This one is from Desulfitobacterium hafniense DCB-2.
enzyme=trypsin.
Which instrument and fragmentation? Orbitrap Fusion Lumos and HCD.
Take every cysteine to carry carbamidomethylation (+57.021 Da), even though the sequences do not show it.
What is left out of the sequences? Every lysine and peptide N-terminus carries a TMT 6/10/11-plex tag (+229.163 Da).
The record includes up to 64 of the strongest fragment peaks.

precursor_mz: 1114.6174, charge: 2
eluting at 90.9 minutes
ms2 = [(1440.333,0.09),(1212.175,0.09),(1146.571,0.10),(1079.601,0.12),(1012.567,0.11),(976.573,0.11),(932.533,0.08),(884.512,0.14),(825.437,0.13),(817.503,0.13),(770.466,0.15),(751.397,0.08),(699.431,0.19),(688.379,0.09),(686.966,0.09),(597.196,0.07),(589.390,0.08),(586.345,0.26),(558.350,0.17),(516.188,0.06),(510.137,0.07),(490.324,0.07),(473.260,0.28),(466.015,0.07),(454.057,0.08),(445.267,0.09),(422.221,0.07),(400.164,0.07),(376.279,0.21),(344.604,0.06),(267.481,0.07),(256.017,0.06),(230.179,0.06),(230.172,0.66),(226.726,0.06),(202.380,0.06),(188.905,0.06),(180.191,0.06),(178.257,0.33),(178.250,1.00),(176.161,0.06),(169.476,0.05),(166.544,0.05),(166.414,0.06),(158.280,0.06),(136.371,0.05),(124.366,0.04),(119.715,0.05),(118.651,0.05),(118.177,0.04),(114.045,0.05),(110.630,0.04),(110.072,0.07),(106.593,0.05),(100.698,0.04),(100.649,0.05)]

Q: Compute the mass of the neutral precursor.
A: Neutral mass: 2227.220 Da; formula: (m/z − 1.00728) × 2.

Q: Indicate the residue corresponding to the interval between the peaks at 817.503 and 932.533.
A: Taking the difference yields 115.030, in agreement with aspartate (D), residue mass 115.027.

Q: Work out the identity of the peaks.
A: y1 +K (376.279) | y2 +N (490.324) | y3 +V (589.390) | y5 +VE (817.503) | y6 +D (932.533) | y7 +F (1079.601) | b3 +DGA (473.260) | b4 +I (586.345) | b5 +L (699.431) | b6 +A (770.466) | b7 +N (884.512) | b9 +AG (1012.567) | a3 (445.267) | a4 (558.350) | internal HFD (400.164) | imm(H) (110.072) | whole tag (230.172)

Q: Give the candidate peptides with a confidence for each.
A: DGAILANAGHFDVEVNK
Reliability: confident, 99%

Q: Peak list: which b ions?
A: b3, b4, b5, b6, b7 and b9.

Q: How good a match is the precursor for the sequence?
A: m/z (calc) = 1114.6074; error = +9.0 ppm.

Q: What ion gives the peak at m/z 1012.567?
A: Peak at m/z 1012.567, assigned b9: the first 9 residues (DGAILANAG), charge 1+.